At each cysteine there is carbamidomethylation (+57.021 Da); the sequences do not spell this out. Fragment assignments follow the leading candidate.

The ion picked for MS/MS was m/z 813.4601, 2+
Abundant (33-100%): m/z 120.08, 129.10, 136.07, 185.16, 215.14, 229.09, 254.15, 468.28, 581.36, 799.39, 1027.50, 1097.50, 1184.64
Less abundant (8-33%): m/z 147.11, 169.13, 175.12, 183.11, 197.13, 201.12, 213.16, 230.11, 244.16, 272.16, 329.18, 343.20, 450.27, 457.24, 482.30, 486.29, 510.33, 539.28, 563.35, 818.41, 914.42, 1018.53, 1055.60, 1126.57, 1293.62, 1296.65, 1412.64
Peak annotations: y_1+ +K 147.11; y_2+ +P 244.16; y_10+ 1055.60; y_11+ +E 1184.64; b_2+ +IS 201.12; b_3+ +A 272.16; b_4+ +A 343.20; y_1-H2O+ 129.10; y_4-NH3+ 468.28; b_2-H2O+ 183.11; b_3-H2O+ 254.15; int. SAA 230.11; int. SAAV 329.18
Top hit: ISAAVEN[+0.9840]GVLSVQLPK - 65%; or ISAAVENGVLSVQ[+0.9840]LPK - 15%
Positional isomers that this scan does not fully resolve.
Neutral mass: 1624.906 Da

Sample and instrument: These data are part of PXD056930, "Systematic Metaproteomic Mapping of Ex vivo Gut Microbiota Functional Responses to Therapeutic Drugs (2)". Recorded for this sample: organism: human gut metagenome; material: feces (ex vivo cultured gut microbiota). The peptides come from proteins digested with trypsin. MS/MS on Orbitrap Exploris 480, fragmentation by HCD.